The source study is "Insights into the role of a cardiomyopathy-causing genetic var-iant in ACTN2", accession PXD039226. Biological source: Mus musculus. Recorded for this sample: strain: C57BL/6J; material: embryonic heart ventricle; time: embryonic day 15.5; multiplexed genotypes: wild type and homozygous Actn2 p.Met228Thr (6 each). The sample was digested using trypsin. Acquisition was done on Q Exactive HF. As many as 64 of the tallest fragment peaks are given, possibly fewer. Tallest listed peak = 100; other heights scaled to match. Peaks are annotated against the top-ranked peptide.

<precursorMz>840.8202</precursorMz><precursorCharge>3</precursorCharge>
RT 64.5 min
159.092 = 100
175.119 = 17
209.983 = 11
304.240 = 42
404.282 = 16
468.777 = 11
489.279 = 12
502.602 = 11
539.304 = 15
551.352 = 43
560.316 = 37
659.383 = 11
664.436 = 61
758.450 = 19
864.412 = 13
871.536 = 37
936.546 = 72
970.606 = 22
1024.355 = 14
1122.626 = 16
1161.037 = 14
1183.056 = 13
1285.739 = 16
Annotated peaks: 175.119: y1 +R | 489.279: y4 +VTN | 560.316: y5 +A | 659.383: y6 +V | 758.450: y7 +V | 871.536: y8 +I | 970.606: y9 +V | 1285.739: y12 +SDL | 404.282: b1 +[TMTpro]-V | 551.352: b2 +F | 664.436: b3 +I | 936.546: b6 +TNG | 1122.626: b7 +W | 159.092: W immonium
Best candidate: [TMTpro]-VFITNGWLSDLVIVVAVTNR (prob. 99%)
Modifications: a TMTpro tag on the N-terminus
Formula: C111[13C]7H191N27[15N]2O31
Monoisotopic mass: 2519.4436 Da
Error: -1.9 ppm
Cleavages seen: 13 of 19
Protein match: Long-chain specific acyl-CoA dehydrogenase, mitochondrial (Acadl, P51174)
Organism: Mus musculus
Observed mass: 2519.439 Da
Order not shown by the fragments: T4-G6, S9-L11, V17-N19